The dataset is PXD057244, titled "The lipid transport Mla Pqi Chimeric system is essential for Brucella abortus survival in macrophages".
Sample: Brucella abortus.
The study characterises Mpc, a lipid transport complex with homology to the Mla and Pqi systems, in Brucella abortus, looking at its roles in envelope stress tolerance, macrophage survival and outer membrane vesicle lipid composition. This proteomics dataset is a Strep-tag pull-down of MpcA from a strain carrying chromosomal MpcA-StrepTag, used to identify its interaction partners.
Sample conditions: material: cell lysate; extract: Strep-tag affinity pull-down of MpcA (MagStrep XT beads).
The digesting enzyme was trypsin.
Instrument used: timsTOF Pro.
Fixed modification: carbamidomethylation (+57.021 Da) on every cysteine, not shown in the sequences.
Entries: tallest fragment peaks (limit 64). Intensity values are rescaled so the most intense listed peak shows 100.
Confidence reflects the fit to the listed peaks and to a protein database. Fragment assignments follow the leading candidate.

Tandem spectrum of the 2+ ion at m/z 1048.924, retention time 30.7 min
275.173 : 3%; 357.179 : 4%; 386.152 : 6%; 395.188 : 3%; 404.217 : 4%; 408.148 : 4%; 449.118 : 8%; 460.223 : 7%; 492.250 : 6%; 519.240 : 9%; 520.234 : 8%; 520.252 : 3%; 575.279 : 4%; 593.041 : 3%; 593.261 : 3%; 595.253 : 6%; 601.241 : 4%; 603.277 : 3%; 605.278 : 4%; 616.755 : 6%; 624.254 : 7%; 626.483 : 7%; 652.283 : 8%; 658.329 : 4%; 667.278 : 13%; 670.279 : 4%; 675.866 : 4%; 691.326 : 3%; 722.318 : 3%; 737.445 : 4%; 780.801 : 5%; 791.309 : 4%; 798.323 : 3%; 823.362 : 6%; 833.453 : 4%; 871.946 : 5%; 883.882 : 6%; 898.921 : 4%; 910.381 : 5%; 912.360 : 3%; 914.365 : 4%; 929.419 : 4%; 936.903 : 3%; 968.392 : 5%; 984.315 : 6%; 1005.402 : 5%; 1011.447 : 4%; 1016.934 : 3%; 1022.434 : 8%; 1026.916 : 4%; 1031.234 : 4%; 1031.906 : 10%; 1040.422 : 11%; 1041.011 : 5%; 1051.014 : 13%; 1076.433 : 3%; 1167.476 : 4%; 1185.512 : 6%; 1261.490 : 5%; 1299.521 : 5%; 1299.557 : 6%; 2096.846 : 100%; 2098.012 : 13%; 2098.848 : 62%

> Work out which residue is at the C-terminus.
Lysine, symbol K.

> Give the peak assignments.
mz,ion
275.17,y3
404.22,y4
519.24,y5
691.33,y7
1022.43,y10
1185.51,y11
1299.52,y12
910.38,y16++
520.23,b4
667.28,b5
798.32,b6
912.36,b7
1005.40,y10-NH3
1167.48,y11-H2O
780.80,y14-NH3++
603.28,b5-CH4SO
492.25,a4
1016.93,parent-CH4SO++
1040.42,parent-NH3++
2096.85,parent

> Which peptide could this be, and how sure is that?
1) YNELM(ox)MNYSDETADEGAK (0.98)

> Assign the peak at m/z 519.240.
What appears at m/z 519.240 is y5, namely the last 5 residues (DEGAK), charge 1+.

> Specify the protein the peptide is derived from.
Energy-dependent translational throttle protein EttA (ettA, Q57C54), residues 104 to 121.

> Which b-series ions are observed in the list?
b4, b5, b6 and b7.